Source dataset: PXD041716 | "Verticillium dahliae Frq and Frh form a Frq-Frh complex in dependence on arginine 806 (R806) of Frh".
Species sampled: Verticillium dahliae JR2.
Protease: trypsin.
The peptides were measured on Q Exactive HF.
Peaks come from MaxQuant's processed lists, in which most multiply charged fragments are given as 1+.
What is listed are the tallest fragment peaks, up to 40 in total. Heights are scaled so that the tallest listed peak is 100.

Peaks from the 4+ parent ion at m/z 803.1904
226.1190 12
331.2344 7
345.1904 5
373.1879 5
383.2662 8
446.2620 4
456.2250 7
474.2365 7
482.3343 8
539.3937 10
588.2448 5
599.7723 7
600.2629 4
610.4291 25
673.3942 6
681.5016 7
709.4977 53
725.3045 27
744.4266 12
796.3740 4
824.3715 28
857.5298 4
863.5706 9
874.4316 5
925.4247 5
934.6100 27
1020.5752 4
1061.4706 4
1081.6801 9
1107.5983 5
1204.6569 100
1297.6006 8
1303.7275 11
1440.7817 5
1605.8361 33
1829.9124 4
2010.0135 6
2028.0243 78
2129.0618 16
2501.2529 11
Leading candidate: KVVLVAVPGAFTPTC[+57.0215]SAAHVPSYLANLDALK
Posterior probability: 0.99
Modified residues: carbamidomethylation on C15 | Calculated mass: 3208.7318 Da | Matched intensity: 75% | Source protein: Thioredoxin peroxidase (BJF96_g8783, A0A2J8E1W9) | Residues: 46-76 | Species: Verticillium dahliae | Observed mass: 3208.732 Da
Fragment ions:
| m/z | ion |
|---|---|
| 1204.66 | y11 |
| 2028.02 | y19 |
| 709.50 | b7 |
| 934.61 | b10 |
| 610.43 | b6 |
| 2129.06 | y20 |
| 226.12 | int. PGA |
| 744.43 | y7 |
| 1303.73 | y12 |
| 2501.25 | y24 |
| 539.39 | b5 |
| 1081.68 | b11 |
| 863.57 | b9 |
| 383.27 | int. VLVA |
| 474.24 | int. PGAFT |
| 681.50 | a7 |
| 331.23 | y3 |
| 2010.01 | y19-H2O |
| 673.39 | y6 |
| 373.19 | int. PGAF |
| 1440.78 | y13 |
| 588.24 | int. PTC[+57.0215]SAA |
| 1107.60 | y10 |
| 1020.58 | y9 |
| 1829.91 | y17 |
| 446.26 | y4 |